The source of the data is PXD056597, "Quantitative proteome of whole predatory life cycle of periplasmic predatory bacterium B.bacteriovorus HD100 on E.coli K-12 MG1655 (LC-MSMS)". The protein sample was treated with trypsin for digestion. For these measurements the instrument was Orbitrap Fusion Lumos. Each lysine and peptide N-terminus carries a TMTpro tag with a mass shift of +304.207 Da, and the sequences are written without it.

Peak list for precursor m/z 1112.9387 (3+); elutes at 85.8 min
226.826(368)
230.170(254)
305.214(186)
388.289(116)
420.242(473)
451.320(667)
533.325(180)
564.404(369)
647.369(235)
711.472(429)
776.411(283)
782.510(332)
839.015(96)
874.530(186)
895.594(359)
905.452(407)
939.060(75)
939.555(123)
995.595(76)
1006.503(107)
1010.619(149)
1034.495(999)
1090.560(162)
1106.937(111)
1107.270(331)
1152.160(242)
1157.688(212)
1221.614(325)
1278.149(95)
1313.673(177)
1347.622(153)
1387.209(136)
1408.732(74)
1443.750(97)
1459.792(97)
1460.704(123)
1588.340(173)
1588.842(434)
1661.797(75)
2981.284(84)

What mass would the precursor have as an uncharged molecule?
3335.794 Da, calculated as (m/z − 1.00728) × 3.

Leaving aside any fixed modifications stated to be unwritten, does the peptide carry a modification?
No, there is none to report.

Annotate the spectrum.
451.320 is y1, 564.404 is y2, 711.472 is y3, 782.510 is y4, 895.594 is y5, 1010.619 is y6, 1157.688 is y7, 839.015 is y9^2, 874.530 is y10^2, 939.060 is y11^2, 995.595 is y12^2, 1152.160 is y15^2, 420.242 is b1, 533.325 is b2, 647.369 is b3, 776.411 is b4, 905.452 is b5, 1034.495 is b6, 1347.622 is b9, 1460.704 is b10, 1090.560 is b14^2, 1221.614 is b16^2, 1278.149 is b17^2, 1313.673 is b18^2, 1387.209 is b19^2, 1443.750 is b20^2, 1006.503 is a6, 1106.937 is precursor-H2O^3, 1107.270 is precursor-NH3^3, 305.214 is tag ion, 939.555 is y11^2 M+1

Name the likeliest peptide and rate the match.
DLNEEEPSEIEASKFDLAFIK
Estimated confidence: 0.99

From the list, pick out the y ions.
y1, y2, y3, y4, y5, y6, y7, y9, y10, y11, y12 and y15.